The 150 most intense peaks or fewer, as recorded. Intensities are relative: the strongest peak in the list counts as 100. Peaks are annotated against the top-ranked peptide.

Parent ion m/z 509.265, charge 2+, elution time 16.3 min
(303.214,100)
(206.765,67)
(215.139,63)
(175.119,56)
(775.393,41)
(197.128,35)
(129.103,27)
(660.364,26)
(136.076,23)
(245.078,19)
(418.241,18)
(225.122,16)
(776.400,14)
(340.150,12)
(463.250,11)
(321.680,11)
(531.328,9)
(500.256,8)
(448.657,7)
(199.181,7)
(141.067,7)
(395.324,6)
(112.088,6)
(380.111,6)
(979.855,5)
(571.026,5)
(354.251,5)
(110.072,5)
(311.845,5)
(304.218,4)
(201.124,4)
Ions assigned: y1 +R at 175.119; y2 +K at 303.214; y3 +D at 418.241; y4 +I at 531.328; y5 +E at 660.364; y6 +D at 775.393; y5-18^2 at 321.680; b2-18 at 225.122; b3-18 at 340.150; a2 at 215.139; p-18^2 at 500.256; int DE at 245.078; R-17 immonium at 112.088; y2 13C at 304.218; y6 13C at 776.400
Peptide call: ELDEIDKR
P(correct): 0.99
Lower-ranked matches: none found
Mods: none
Formula: C42H72N12O17
Intensity explained: 64%
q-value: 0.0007
Source protein: Vitamin B12-dependent ribonucleoside-diphosphate reductase (rnr, E7FHX6)
Location: 107-114
Observed mass: 1016.515 Da
Stretches of unproven order: E1-L2

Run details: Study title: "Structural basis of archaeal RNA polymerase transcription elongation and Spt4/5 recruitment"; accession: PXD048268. Source species: Pyrococcus furiosus. Experimental condition: material: His-tag affinity eluate from cell lysate; genotype: His-tagged rpoD (RNA polymerase subunit D); treatment: pulldown bait: His-tagged RNA polymerase; time: 12 hours growth; medium: half-strength SME with yeast extract, peptone, pyruvate; setting: 95 °C, anaerobic. Cleavage enzyme: trypsin. These spectra were measured on Q Exactive HF.